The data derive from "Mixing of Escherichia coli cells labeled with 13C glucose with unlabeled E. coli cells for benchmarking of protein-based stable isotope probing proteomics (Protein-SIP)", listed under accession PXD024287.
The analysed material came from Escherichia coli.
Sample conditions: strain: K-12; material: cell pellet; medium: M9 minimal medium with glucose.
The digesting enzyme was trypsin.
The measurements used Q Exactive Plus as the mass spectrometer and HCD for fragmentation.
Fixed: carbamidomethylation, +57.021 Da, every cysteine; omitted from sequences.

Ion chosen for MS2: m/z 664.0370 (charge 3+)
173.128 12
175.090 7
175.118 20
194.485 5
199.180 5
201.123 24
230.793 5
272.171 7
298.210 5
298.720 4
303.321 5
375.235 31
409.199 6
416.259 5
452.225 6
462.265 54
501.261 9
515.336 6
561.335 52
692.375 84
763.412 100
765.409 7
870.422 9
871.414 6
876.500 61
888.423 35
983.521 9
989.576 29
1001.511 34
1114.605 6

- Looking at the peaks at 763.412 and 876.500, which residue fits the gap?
  Spacing 113.088 -> leucine or isoleucine (L/I), residue mass 113.084.

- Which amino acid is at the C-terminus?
  That is arginine (R).

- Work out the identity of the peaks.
  m/z 175.118: y1
m/z 375.235: y3
m/z 462.265: y4
m/z 561.335: y5
m/z 692.375: y6
m/z 763.412: y7
m/z 876.500: y8
m/z 989.576: y9
m/z 201.123: b2
m/z 888.423: b9
m/z 1001.511: b10
m/z 1114.605: b11
m/z 870.422: b9-H2O
m/z 173.128: a2
m/z 298.210: int. LAL

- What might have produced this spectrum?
  VTETSADLALLLAMVSSLR
Assignment confidence: near certain

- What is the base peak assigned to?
  The identity of the m/z 763.412 peak is y7: the last 7 residues (AMVSSLR), charge 1+.

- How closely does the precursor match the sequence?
  m/z (calc) = 664.0345; error = +3.8 ppm.

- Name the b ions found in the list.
  b2, b9, b10 and b11.